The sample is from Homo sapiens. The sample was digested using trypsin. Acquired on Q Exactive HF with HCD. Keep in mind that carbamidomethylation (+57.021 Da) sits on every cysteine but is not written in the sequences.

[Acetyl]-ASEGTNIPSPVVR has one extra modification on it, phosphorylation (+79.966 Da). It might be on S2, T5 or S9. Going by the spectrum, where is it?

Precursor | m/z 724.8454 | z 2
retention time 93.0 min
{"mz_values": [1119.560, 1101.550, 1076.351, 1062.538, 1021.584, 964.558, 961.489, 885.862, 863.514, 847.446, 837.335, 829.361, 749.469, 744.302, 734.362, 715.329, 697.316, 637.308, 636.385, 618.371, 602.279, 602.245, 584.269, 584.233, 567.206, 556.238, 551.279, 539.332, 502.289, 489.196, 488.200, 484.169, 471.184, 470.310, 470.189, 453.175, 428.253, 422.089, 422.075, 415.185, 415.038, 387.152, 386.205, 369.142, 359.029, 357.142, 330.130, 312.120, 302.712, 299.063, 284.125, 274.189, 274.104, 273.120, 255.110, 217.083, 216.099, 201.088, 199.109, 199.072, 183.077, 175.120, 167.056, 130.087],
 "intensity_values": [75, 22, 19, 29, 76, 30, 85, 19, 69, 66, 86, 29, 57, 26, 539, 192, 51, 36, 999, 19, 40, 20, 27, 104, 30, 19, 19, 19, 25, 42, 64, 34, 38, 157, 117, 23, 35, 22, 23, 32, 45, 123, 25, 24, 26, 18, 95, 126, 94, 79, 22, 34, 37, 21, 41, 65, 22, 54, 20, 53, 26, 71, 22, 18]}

The ions b7 at 715.329, y6 at 734.362 and y8 at 961.489 fit S9 and not T5. Ion evidence (b4 at 387.152, b7 at 715.329 and y6 at 734.362) fits S9, not S2. The site of modification is S9; the peptide is [Acetyl]-ASEGTNIPS[Phospho]PVVR.

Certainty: 0.99
Fragment ions: y1 = 175.12 | y2 = 274.19 | y4 = 470.31 | y5 = 637.31 | y6 = 734.36 | y7 = 847.45 | y8 = 961.49 | y9 = 1062.54 | y10 = 1119.56 | b2 = 201.09 | b3 = 330.13 | b4 = 387.15 | b5 = 488.20 | b6 = 602.25 | b7 = 715.33 | y5-H3PO4 = 539.33 | y6-H3PO4 = 636.39 | y7-H3PO4 = 749.47 | y8-H3PO4 = 863.51 | y9-H3PO4 = 964.56 | y10-H3PO4 = 1021.58 | y10-H2O = 1101.55 | y10-H2O 2+ = 551.28 | b2-H2O = 183.08 | b3-H2O = 312.12 | b4-H2O = 369.14 | b5-H2O = 470.19 | b6-H2O = 584.23 | b7-H2O = 697.32 | int. SE-H2O = 199.07 | int. TN = 216.10 | int. SE = 217.08 | int. GTN-H2O = 255.11 | int. GTN = 273.12 | int. SEG = 274.10 | int. GTNI = 386.21